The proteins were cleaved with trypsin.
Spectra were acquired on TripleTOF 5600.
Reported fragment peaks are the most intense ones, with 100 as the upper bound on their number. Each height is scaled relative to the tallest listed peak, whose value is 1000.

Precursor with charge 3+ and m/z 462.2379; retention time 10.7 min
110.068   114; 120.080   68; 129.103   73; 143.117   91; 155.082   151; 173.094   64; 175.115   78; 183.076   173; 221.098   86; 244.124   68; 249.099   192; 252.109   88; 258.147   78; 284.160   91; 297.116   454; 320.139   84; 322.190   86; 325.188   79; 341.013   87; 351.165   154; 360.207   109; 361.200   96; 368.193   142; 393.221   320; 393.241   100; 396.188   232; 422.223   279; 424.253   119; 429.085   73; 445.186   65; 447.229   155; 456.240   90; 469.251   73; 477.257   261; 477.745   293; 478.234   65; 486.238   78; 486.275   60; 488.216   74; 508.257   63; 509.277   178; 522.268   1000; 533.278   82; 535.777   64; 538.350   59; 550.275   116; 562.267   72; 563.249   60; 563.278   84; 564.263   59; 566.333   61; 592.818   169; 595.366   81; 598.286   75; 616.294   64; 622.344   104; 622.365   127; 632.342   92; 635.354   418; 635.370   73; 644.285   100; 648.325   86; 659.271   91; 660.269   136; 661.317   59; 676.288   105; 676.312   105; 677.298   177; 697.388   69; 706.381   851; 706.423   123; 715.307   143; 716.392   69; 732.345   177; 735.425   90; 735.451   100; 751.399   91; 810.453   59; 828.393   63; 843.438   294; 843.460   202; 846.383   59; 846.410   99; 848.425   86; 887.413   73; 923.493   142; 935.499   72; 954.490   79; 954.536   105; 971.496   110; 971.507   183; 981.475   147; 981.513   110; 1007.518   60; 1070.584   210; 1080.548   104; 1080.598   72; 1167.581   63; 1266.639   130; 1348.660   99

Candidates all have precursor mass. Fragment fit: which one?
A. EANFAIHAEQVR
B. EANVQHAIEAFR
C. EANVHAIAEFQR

B
Count the b and y ions that match: 3 for A, 10 for B and 4 for C.

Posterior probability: 99%
Peak labels: y4 at 522.27 | y6 at 706.38 | b3-H2O at 297.12 | y5 at 635.35 | y3 at 393.22 | y7 at 843.44 | y8-NH3^2 at 477.75 | y7^2 at 422.22 | y8-H2O^2 at 477.26 | b4-H2O at 396.19 | y9 at 1070.58 | y8 at 971.51 | b7-H2O at 732.35 | b2-H2O at 183.08 | y10^2 at 592.82 | b8-NH3 at 846.41 | prec-H2O^3 at 456.24 | y2 at 322.19 | y8-NH3 at 954.49 | F immonium at 120.08 | a2 at 173.09 | y10-NH3 at 1167.58 | b6-H2O at 661.32